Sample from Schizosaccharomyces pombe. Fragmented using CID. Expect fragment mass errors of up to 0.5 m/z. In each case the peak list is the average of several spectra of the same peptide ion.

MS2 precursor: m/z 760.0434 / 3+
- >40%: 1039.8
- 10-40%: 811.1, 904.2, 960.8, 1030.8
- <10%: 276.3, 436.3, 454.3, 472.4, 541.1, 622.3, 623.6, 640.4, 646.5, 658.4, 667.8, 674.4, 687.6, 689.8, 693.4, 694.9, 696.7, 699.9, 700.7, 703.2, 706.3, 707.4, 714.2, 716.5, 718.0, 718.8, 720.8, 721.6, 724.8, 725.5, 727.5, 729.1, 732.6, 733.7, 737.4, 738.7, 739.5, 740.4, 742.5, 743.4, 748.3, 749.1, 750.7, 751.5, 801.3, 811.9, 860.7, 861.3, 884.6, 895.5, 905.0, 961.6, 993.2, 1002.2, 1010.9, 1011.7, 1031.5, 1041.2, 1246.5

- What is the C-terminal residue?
  Arginine, i.e. R.

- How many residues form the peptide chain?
  Its length is 23 residues.

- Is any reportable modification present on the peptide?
  No, none.

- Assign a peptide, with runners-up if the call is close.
  TVGTLSVVSSTASDTASHVSDTR
Est. probability: 99%

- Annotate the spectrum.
  276.3 y(2), 718.0 y(14)^2+, 811.1 y(16)^2+, 860.7 y(17)^2+, 904.2 y(18)^2+, 960.8 y(19)^2+, 1010.9 y(20)^2+, 1039.8 y(21)^2+, 687.6 y(21)-H2O^3+, 454.3 b(5)-H2O, 640.4 b(7)-H2O, 1030.8 y(21)-H2O^2+ or y(21)-NH3^2+

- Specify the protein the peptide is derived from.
  Meiotically up-regulated gene 70 protein (mug70, O13965), residues 2 to 24.